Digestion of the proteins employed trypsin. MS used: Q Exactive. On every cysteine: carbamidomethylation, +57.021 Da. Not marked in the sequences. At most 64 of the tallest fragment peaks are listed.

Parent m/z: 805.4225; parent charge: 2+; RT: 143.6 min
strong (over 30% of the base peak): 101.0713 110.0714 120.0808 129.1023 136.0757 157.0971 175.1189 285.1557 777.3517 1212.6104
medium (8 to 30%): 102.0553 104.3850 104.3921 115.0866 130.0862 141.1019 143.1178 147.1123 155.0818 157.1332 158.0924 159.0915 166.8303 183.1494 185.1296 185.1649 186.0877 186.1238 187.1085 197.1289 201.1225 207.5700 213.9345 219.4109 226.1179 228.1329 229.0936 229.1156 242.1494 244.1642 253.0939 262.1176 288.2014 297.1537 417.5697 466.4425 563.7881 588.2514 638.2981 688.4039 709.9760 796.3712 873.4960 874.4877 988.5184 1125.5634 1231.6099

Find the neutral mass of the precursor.
1608.830 Da = 2 × (m/z − 1.00728).

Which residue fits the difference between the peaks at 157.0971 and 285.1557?
That is a gap of 128.0586, so it matches glutamine (Q) (residue mass 128.0586).

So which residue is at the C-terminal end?
Arginine, i.e. R.

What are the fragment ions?
y1 +R 175.1189, y2 +I 288.2014, y7 873.4960, y8 +D 988.5184, y10 +SH 1212.6104, b2 +GV 157.0971, b3 +Q 285.1557, y1-NH3 158.0924, b8-NH3 777.3517, a2 129.1023, int. GQ 186.0877, int. LS 201.1225, int. VQ 228.1329, int. QL 242.1494, int. HD 253.0939, imm(Q) 101.0713, imm(H) 110.0714, imm(W) 159.0915

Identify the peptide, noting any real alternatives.
GVQLSHDGQLWTIR - near certain, 99%

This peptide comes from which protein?
AMP-binding enzyme (L490_0926, A0ABR4RGJ8), residues 165 to 178.

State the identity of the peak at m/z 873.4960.
Ion: y7. m/z: 873.4960. Corresponds to the last 7 residues (GQLWTIR), charge 1+.

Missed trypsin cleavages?
Zero missed sites.

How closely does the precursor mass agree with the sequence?
Calc. m/z 805.4259, error -4.2 ppm.